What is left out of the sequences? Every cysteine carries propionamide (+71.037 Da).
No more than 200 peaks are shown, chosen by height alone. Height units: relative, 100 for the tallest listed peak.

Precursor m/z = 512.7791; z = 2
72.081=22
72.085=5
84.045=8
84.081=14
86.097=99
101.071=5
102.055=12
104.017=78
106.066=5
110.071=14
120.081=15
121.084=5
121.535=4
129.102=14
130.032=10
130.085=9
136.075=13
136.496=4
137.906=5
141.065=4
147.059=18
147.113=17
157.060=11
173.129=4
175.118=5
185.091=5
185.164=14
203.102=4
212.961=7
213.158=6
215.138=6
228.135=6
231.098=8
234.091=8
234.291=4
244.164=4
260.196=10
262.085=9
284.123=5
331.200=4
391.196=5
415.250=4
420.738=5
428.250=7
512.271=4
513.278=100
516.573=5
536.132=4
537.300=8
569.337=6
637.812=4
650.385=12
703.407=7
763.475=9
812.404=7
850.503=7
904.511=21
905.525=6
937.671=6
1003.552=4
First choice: CSILNYLK
Confidence in the match: high, 99%
Mods: only the fixed ones
Molecular formula: C46H77N11O13S
Mass error: +1.3 ppm
Matched intensity: 35%
Bonds covered: 6 of 7
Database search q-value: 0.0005
Species: Bos taurus
Neutral mass: 1023.544 Da
Residues the ladder does not order: N5-Y6
Peak identities:
84.081 K-17 immonium
86.097 L/I immonium
129.102 y1-18
130.085 y1-17
136.075 Y immonium
147.059 a1
147.113 y1
234.091 a2
260.196 y2
262.085 b2
391.196 int LNY
428.250 int SILN
537.300 y4
650.385 y5
763.475 y6
850.503 y7

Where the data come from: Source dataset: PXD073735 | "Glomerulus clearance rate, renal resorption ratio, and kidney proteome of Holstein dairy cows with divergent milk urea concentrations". Sample source (organism): Bos taurus. The study asks why Holstein dairy cows with high milk urea concentrations have lower renal clearance of urea, uric acid and creatinine. It compares renal clearance and the kidney cortex and medulla proteome of 9 high-milk-urea cows with 9 low-milk-urea cows kept on the same diet. The sample: strain: German Holstein; material: kidney cortex and medulla; medium: total mixed ration, 15% crude protein. The digesting enzyme was trypsin. Which instrument? Q Exactive HF.